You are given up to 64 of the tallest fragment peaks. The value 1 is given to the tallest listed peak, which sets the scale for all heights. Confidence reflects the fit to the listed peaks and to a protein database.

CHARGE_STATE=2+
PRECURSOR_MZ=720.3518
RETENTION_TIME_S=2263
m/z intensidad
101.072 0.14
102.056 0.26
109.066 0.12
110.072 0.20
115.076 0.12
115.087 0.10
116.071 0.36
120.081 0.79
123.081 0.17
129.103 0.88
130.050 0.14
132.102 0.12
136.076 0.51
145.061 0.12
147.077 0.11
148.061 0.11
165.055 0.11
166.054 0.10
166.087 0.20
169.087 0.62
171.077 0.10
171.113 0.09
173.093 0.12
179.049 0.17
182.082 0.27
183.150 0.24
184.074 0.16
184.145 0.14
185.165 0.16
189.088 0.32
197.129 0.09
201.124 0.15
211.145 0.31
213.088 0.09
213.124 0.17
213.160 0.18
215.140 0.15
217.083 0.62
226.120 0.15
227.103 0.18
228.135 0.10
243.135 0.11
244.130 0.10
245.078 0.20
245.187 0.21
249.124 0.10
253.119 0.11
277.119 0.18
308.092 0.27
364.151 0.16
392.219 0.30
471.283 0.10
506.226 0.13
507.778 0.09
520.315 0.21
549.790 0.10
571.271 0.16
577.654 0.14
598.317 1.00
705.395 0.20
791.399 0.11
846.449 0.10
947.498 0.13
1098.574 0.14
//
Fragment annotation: y(1) +Y = 182.082 | y(3) +PL = 392.219 | y(4) +K = 520.315 | y(6) +GQ = 705.395 | y(8) +NQ = 947.498 | b(2) +SE = 217.083 | b(3) +F = 364.151 | a(2) = 189.088 | Imm-Q = 101.072 | Imm-E = 102.056 | Imm-F = 120.081 | Imm-Y = 136.076
Candidate: SEFENQGQKPLY (firm, 99%)
Modifications: none; Calculated mass: 1438.6729 Da; Intensity explained: 29%; Backbone bonds with an ion: 7 of 11; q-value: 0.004; Source protein: Auxilin (Dnajc6, Q80TZ3); Location: 927-938

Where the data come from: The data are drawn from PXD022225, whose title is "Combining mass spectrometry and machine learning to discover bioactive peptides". Species: Mus musculus. Conditions of this sample: material: brain; strain: C57BL/KS; genotype: Lepr db/+; health: lean control; time: age 15 weeks. Prep note: protease digestion skipped. Method used for fragmentation: HCD.